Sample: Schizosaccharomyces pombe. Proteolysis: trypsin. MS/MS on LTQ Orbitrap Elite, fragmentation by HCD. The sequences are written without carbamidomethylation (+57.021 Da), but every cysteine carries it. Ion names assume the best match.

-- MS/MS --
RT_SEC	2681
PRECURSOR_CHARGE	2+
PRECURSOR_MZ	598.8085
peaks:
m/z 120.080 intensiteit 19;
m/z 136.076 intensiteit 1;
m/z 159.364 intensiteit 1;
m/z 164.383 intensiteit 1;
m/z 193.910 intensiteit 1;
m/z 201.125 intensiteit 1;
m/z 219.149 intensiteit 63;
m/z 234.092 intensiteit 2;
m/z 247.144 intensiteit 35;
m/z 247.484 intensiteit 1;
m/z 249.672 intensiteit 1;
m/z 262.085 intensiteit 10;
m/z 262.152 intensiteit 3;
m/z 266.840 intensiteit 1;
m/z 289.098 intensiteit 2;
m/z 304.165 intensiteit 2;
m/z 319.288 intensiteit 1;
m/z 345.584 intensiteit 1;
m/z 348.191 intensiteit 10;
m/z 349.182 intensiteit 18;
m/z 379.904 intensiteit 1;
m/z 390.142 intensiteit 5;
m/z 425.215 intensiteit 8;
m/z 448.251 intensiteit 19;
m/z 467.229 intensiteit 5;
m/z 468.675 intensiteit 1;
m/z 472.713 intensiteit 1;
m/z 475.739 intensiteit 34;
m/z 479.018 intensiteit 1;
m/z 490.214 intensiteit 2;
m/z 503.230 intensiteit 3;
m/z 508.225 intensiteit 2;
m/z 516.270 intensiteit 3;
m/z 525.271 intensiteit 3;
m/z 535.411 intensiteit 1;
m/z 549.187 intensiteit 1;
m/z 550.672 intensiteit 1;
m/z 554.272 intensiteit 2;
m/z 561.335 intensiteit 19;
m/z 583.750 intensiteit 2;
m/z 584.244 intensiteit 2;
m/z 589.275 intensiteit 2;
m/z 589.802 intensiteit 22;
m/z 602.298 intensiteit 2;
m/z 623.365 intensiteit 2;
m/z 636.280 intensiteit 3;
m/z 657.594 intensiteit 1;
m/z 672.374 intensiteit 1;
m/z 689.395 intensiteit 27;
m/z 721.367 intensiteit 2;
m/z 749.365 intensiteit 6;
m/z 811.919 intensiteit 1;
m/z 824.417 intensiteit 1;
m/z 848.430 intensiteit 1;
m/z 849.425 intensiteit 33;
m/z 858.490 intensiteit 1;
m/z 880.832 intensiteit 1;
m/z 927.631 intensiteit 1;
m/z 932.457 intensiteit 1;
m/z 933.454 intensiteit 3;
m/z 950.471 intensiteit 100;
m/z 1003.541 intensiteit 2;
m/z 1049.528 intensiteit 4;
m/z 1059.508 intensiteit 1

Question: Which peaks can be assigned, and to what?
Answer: 262.152 = y2 +SR, 349.182 = y3 +S, 448.251 = y4 +V, 561.335 = y5 +I, 689.395 = y6 +Q, 849.425 = y7 +C, 425.215 = y7^2+, 950.471 = y8 +T, 475.739 = y8^2+, 525.271 = y9^2+ +V, 247.144 = b2 +FV, 348.191 = b3 +T, 508.225 = b4 +C, 636.280 = b5 +Q, 749.365 = b6 +I, 848.430 = b7 +V, 932.457 = y8-18, 467.229 = y8-17^2+, 516.270 = y9-18^2+, 490.214 = b4-18, 219.149 = a2, 721.367 = a6, 589.802 = precursor-18^2+, 201.125 = internal-VT, 234.092 = internal-TC-28, 262.085 = internal-TC, 289.098 = internal-CQ, 390.142 = internal-TCQ, 503.230 = internal-TCQI, 120.080 = imm F

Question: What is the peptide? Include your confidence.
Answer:
1) FVTCQIVSSR | 99%

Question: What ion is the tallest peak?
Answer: The peak at m/z 950.471 belongs to y8, i.e. the last 8 residues (TCQIVSSR), charge 1+.

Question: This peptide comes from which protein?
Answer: Large ribosomal subunit protein uL18A (rpl501, P52822), residues 59 to 68; the same sequence is also encoded elsewhere (other genes: 1).